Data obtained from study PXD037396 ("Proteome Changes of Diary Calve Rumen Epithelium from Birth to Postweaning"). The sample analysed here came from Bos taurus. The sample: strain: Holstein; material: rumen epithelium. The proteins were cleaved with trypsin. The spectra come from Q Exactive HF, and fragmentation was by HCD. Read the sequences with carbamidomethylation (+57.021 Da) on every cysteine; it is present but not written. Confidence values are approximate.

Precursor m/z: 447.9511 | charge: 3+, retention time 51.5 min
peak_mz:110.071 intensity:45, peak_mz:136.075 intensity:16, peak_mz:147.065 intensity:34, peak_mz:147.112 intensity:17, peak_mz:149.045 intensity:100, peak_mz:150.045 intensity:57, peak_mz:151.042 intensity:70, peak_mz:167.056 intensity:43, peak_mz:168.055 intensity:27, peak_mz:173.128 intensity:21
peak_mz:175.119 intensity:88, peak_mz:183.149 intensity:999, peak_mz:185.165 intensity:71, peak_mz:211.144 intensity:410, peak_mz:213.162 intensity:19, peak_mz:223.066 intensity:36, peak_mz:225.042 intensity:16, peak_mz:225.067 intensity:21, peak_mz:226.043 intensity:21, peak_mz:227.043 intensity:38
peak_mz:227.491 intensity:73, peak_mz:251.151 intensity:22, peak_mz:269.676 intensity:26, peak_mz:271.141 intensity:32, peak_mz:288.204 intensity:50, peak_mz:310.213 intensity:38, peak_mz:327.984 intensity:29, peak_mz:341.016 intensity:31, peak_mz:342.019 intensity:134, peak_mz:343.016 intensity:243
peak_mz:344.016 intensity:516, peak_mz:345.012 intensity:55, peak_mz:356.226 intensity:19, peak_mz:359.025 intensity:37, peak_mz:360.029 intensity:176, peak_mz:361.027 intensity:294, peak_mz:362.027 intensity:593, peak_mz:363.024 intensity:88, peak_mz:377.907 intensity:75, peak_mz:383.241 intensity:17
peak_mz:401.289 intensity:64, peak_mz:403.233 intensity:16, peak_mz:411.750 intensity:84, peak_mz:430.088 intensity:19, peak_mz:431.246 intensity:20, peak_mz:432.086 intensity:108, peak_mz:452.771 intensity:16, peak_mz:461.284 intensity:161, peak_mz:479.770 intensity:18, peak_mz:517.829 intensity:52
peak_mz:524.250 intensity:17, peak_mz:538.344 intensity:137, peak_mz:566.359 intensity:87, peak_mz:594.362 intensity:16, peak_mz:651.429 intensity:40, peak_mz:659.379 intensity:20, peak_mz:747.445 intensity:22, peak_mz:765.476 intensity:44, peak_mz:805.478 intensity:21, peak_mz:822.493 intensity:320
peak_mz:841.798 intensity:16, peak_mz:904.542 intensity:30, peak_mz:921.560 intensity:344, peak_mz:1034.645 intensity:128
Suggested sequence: PLPLVGNLHLLR
Reliability: 0.99
Theoretical neutral mass: 1340.8292 Da; Error: +1.7 ppm; Matched intensity: 53%; Cleavages seen: 10 of 11; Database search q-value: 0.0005; Protein match: Cytochrome P450 2W1 (CYP2W1, F1MXW1); Position in protein: 134-145; Protein's organism: Bos taurus; Order not shown by the fragments: P1-L2
Peak identities: imm(H) = 110.071, y1 = 175.119, a2 = 183.149, LV-CO internal = 185.165, b2 = 211.144, LV internal = 213.162, LH internal = 251.151, y4(2+) = 269.676, VGN internal = 271.141, y2 = 288.204, PLV internal = 310.213, y10(3+) = 377.907, y6(2+) = 383.241, y3 = 401.289, y7-NH3(2+) = 403.233, y7(2+) = 411.750, y8-NH3(2+) = 452.771, y8(2+) = 461.284, y9(2+) = 517.829, y4 = 538.344, y10(2+) = 566.359, PLVGNL internal = 594.362, y5 = 651.429, y6 = 765.476, y7 = 822.493, y8-NH3 = 904.542, y8 = 921.560, y9 = 1034.645